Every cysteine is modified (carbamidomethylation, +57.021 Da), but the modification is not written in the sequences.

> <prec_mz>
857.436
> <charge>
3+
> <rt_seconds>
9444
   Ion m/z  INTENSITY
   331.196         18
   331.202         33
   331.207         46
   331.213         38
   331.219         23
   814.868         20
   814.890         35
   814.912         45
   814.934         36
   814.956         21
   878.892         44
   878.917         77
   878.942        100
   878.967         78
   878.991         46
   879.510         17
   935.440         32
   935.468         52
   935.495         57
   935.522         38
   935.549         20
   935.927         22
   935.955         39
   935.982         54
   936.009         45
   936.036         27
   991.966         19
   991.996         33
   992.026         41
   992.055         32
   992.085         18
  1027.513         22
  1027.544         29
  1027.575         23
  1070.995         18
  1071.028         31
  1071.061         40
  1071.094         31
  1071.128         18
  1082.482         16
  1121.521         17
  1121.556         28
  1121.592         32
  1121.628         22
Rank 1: AAGETSALLGAPIAHKDLFCTN(deam)GVR, strong, 85% or other, very weak, 15%
Monoisotopic mass: 2569.2959 Da | Intensity explained: 23% | Backbone bonds with an ion: 8 of 24 | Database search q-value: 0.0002 | Organism: Pseudomonas putida
Fragment ions: 331.207 [y3] | 814.912 [y14++] | 878.942 [y16++] | 992.026 [y18++] | 1027.544 [y19++] | 1071.061 [y20++] | 1082.482 [y9] | 1121.592 [y21++]

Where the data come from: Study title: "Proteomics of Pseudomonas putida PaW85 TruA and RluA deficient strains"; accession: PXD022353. The sample under study is from Pseudomonas putida KT2440. Sample conditions: strain: PaW85 (KT2440 isogenic); material: whole cells; genotype: truA deletion; medium: M9 glucose + casamino acids; time: mid-log phase. The protease used was trypsin. Acquired on LTQ Orbitrap XL.